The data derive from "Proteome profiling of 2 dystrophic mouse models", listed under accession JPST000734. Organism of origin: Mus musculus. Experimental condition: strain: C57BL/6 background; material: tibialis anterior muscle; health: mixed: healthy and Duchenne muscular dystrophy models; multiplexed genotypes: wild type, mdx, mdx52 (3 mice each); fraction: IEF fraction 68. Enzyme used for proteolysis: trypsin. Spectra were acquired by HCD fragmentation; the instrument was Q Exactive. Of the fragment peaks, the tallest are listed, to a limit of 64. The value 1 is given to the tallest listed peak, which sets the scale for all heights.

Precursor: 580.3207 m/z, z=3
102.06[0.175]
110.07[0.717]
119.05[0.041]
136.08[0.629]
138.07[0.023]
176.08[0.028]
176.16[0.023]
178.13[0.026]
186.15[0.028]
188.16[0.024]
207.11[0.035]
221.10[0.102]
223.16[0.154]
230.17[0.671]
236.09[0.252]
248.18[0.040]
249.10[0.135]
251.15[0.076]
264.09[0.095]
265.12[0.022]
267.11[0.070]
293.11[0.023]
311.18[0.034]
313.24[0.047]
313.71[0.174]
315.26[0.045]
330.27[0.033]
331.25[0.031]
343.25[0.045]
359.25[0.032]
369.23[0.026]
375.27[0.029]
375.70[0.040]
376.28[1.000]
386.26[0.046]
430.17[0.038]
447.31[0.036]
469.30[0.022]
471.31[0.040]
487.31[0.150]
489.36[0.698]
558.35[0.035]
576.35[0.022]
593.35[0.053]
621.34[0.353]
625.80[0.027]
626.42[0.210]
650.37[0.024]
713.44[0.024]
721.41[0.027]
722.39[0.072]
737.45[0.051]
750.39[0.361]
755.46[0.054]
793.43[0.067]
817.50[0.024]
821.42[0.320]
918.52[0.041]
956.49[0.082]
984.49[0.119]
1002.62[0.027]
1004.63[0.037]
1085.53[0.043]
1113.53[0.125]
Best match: [+229.1629]-YK[+100.0160]EAYEHIK[+229.1629] (confidence 90%)
Modifications: a TMT 6/10/11-plex tag on the N-terminus, succinylation on K2 and a TMT 6/10/11-plex tag on K9
Monoisotopic mass: 1737.9343 Da
Mass error: +3.4 ppm
Explained intensity: 82%
Bond coverage: 7 of 8
Source protein: Nebulin (Neb, A0A571BF58)
Labelled peaks: 376.28: y1 | 110.07: imm(H) | 489.36: y2 | 230.17: tag ion | 136.08: imm(Y) | 750.39: b3 | 621.34: b2 | 821.42: b4 | 626.42: y3 | 102.06: imm(E) | 313.71: y3++ | 223.16: int. HI-CO | 249.10: int. EH-H2O | 1113.53: b6 | 984.49: b5 | 956.49: a5 | 251.15: int. HI | 722.39: a3 | 267.11: int. EH | 793.43: a4 | 755.46: y4 | 593.35: a2 | 737.45: y4-H2O | 1085.53: a6 | 918.52: y5 | 375.70: b3++ | 430.17: int. YEH | 311.18: b2++ | 359.25: y1-NH3 | 625.80: b7++ | 369.23: y4-H2O++ | 293.11: int. YE | 265.12: int. YE-CO